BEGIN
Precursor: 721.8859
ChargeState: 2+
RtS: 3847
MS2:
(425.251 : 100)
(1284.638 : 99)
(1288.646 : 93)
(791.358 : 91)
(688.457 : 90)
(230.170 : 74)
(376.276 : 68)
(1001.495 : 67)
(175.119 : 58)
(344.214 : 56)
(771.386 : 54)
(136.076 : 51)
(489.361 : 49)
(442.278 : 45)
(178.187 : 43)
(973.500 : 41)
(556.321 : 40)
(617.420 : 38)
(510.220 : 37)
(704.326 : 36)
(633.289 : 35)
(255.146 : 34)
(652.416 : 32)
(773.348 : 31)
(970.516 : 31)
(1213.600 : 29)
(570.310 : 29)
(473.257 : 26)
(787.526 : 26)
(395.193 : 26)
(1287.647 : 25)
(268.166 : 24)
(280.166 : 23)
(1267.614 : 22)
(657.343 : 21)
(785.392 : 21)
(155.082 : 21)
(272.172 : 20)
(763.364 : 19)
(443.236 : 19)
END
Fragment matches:
| m/z | ion |
|---|---|
| 175.119 | y1 |
| 230.170 | intact tag |
| 268.166 | LPG internal |
| 344.214 | b2 |
| 425.251 | y4-NH3 |
| 442.278 | y4 |
| 473.257 | b3 |
| 633.289 | b4 |
| 652.416 | y6 |
| 704.326 | b5 |
| 763.364 | a6 |
| 773.348 | b6-H2O |
| 791.358 | b6 |
| 970.516 | y9 |
| 973.500 | a8 |
| 1001.495 | b8 |
Shortlist:
  [TMT6plex]-GGEC[Carbamidomethyl]ASPLPGLR (confidence 99%)
PTMs: a TMT 6/10/11-plex tag on the N-terminus and carbamidomethylation on C4
Precursor error: +1.5 ppm
Bond coverage: 7 of 11
Protein: Latent-transforming growth factor beta-binding protein 4 (LTBP4, Q8N2S1)
Measured neutral mass: 1441.757 Da
Order not shown by the fragments: G1-G2, P7-L8, P9-L11

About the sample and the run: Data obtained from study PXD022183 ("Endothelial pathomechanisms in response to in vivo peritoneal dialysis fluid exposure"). Species sampled: Homo sapiens. The enzyme used for digestion was trypsin. Acquisition details: instrument Q Exactive, fragmentation HCD.